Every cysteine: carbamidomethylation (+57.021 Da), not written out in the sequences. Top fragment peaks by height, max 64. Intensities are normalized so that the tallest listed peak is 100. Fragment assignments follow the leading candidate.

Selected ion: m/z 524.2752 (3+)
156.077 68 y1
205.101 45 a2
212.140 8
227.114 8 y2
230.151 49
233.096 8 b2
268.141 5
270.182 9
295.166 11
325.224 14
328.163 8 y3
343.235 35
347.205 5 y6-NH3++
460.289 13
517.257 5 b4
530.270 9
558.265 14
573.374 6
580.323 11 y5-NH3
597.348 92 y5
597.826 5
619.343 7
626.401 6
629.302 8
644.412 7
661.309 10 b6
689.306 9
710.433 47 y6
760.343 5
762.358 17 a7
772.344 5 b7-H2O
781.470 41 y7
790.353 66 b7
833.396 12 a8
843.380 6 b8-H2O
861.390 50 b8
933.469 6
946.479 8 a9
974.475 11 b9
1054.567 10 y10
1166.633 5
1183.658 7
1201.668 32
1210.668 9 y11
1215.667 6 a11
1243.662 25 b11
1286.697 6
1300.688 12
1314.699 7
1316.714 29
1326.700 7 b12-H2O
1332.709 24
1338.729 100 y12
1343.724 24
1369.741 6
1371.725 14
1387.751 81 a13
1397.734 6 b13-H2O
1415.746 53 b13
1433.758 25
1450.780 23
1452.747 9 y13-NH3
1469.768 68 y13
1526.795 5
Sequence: TMQRSGEAIIRTAH - 99%
PTMs: none; Molecular formula: C64H111N23O21S; Cleavages seen: 11 of 13; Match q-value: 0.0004; Source protein: Glutamate dehydrogenase (gdh-1, Q23621); Residues: 491-504; Taxon: Caenorhabditis elegans; Observed mass: 1569.804 Da; Peptide ends: one end was not made by the enzyme; Residues whose order the peaks leave open: S5-G6, I10-R11

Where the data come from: Species: Caenorhabditis elegans. Recorded for this sample: strain: syp-4::ha(ie29); gfp::cosa-1(meIs8); genotype: HA-tagged SYP-4, GFP-tagged COSA-1; material: meiotic nuclei from germline; time: young adult (48 hours after L1); medium: peptone-enriched nematode growth medium with E. coli OP50; treatment: bait: anti-HA antibody (SYP-4::HA); extract: anti-HA immunoprecipitation, in-gel digestion. Protein cleavage by chymotrypsin.